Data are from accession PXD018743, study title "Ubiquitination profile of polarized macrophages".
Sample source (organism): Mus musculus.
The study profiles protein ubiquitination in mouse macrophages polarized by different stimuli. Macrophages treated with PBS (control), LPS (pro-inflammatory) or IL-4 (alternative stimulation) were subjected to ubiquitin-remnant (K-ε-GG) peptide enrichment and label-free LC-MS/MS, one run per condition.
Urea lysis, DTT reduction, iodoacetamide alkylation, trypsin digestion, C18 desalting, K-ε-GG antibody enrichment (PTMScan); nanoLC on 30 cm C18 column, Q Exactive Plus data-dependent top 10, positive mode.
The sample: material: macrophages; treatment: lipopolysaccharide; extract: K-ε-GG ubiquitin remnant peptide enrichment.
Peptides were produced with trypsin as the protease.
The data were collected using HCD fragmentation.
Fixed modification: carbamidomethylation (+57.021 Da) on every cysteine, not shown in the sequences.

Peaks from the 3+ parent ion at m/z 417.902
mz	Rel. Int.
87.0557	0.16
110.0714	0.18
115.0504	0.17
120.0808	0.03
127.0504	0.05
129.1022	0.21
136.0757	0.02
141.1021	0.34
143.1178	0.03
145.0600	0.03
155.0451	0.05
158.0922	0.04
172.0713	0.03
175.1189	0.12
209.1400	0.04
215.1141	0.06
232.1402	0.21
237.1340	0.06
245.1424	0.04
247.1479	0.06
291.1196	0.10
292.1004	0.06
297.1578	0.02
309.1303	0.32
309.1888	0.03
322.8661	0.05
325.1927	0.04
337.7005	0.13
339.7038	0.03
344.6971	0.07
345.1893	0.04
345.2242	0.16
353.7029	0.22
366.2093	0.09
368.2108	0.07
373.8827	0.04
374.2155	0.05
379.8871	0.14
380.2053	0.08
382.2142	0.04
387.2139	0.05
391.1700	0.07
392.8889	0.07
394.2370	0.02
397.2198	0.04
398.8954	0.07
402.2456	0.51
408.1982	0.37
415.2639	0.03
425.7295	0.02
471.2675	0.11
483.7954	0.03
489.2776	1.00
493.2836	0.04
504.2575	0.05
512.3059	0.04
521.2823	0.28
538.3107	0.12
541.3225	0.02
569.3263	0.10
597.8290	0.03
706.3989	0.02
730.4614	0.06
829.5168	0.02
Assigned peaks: imm N = 87.0557 | imm H = 110.0714 | int. SG-H2O = 127.0504 | int. SG = 145.0600 | b2-NH3 = 155.0451 | y1-NH3 = 158.0922 | b2 = 172.0713 | y1 = 175.1189 | int. HV-CO = 209.1400 | y2-NH3 = 215.1141 | y2 = 232.1402 | int. HV = 237.1340 | y5²⁺ = 245.1424 | b3-H2O = 291.1196 | b3-NH3 = 292.1004 | b3 = 309.1303 | y3 = 345.2242 | y6²⁺ = 366.2093 | a4 = 380.2053 | b6²⁺ = 382.2142 | b4-NH3 = 391.1700 | y10³⁺ = 398.8954 | y4 = 402.2456 | b4 = 408.1982 | b7²⁺ = 425.7295 | y5-H2O = 471.2675 | y5 = 489.2776 | b5-NH3 = 504.2575 | b5 = 521.2823
Best match: GNHVLK(+114.04)SGLGR
Posterior probability: 99%
Modified residues: a diglycine remnant of ubiquitin on K6; Molecular formula: C52H90N20O16; Intensity explained: 64%; Cleavages seen: 10 of 10; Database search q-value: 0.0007; Source protein: 60S ribosome subunit biogenesis protein NIP7 homolog (Nip7, Q9CXK8); Cleavage: one end was not made by the enzyme; Order not shown by the fragments: none